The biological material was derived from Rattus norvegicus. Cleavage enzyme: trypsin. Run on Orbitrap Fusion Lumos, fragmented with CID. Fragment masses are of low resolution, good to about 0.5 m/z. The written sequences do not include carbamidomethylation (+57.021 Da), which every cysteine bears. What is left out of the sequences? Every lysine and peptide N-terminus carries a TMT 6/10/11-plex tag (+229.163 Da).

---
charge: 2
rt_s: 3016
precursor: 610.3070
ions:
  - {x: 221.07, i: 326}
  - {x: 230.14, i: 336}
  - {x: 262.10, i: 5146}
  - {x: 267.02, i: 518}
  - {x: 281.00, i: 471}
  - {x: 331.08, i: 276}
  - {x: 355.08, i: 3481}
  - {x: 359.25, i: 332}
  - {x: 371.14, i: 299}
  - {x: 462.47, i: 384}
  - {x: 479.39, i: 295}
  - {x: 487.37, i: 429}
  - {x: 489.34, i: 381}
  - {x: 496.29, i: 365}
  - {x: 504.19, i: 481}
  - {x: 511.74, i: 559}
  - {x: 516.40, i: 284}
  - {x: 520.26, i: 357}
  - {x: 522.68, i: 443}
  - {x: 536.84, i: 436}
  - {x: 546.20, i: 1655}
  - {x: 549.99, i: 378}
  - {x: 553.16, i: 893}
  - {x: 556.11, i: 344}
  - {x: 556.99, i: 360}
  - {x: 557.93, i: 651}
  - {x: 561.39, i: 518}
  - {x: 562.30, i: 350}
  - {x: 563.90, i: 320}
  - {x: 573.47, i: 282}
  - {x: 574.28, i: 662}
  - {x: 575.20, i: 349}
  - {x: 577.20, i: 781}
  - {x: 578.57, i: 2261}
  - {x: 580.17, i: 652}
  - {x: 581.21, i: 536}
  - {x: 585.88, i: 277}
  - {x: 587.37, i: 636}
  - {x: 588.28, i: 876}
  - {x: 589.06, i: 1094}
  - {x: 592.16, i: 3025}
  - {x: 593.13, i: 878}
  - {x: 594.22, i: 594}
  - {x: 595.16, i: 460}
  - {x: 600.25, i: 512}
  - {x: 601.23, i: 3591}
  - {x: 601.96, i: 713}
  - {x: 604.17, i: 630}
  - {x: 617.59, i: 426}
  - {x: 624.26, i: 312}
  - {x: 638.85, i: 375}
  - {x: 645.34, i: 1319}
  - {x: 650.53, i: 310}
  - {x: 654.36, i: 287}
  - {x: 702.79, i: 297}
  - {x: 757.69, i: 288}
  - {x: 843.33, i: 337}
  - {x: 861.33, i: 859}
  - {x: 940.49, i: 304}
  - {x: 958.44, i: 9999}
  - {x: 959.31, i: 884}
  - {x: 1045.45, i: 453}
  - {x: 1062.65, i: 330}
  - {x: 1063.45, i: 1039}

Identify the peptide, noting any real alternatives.
EGGTAPTDSR - 0.98

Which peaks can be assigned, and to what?
y_2 = 262.10, a_4 = 546.20, b_4 = 574.28, precursor-18^2 = 601.23, b_5 = 645.34, y_9 = 861.33, b_8-18 = 940.49, b_8 = 958.44, b_8 M+1 = 959.31, b_9 = 1045.45